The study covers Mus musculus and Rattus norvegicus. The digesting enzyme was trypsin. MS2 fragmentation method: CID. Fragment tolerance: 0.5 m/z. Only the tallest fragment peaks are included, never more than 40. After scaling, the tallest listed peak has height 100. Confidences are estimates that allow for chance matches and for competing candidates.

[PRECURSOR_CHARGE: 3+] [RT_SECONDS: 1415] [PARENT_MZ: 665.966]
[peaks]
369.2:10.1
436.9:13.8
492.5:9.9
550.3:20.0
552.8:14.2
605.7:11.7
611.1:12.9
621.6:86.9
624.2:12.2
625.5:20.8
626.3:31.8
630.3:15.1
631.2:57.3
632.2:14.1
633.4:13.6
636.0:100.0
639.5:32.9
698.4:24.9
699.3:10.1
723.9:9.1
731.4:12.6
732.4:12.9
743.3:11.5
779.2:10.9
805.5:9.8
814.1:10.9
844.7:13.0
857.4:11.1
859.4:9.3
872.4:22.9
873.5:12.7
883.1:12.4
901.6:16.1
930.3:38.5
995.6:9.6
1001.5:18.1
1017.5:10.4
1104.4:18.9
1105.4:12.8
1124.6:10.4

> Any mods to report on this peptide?
Yes, report carbamidomethylation on C8 and propionamide on C11.

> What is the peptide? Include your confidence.
HGNIQVSC[Carbamidomethyl]VEC[Propionamide]SNQHGR, 90%

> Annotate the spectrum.
369.2,y3
698.4,y6
872.4,y7
436.9,y7^2
1001.5,y8
631.2,y10^2
723.9,y12^2
844.7,y14^2
901.6,y15^2
930.3,y16^2
550.3,b5
995.6,b9
1124.6,b10
883.1,b15^2
805.5,b14-H2O^2
699.3,y6+i
873.5,y7+i

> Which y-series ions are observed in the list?
y3, y6, y7, y8, y10, y12, y14, y15 and y16.

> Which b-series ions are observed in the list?
b5, b9, b10 and b15.

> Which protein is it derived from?
DmX-like protein 2 (Dmxl2, Q8BPN8, Mus musculus), residues 55 to 71; the same sequence is also encoded elsewhere (other genes: 1).